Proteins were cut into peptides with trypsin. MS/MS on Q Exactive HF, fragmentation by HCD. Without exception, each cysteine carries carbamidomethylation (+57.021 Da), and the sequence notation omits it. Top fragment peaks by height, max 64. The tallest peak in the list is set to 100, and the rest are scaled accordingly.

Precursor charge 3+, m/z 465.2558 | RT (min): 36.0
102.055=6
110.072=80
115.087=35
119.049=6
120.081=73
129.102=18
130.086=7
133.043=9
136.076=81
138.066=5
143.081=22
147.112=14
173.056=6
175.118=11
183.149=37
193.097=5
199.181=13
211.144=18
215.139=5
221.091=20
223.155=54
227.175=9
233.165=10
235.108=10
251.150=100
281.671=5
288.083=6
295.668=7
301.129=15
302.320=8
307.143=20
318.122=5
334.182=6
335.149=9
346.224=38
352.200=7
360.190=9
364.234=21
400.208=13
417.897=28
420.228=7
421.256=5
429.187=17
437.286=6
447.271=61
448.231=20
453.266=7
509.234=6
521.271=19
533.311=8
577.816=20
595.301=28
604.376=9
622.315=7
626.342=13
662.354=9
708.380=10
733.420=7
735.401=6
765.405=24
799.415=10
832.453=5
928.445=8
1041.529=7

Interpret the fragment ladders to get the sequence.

Precursor m/z = 465.2558, charge = 3+, neutral mass = 1392.746 Da.

y series, read from the C-terminus, starting from water plus a proton (19.018):
y1 147.112: +128.094 = K
y2 307.143: +160.031 = C(+57.02)
y3 420.228: +113.085 = L/I
y4 533.311: +113.083 = L/I
y5 662.354: +129.043 = E
y6 799.415: +137.061 = H
y7 928.445: +129.030 = E
y8 1041.529: +113.084 = L/I
MH+ minus the last y ion: 352.22 = an unresolved gap

These steps get as far as [352.22]LEHELLCK, leaving the gaps open. L = Leu or Ile.

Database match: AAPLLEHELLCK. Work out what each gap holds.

352.22 Da is AAPL, whose residues add up to 352.211.
The peptide's calculated mass is 1392.744 Da.

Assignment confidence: high
Ions assigned:
imm(H)	110.072
a2	115.087
y10+++	417.897
b2	143.081
y9++	577.816
y2	307.143
y8++	521.271
y1-H2O	129.102
y1	147.112
y10++	626.342
y6++	400.208
y6	799.415
imm(C(cam))	133.043
y5	662.354
y7	928.445
y4	533.311
y1-NH3	130.086
y3	420.228
y8	1041.529
PLLE internal	453.266
imm(E)	102.055
LEHE internal	509.234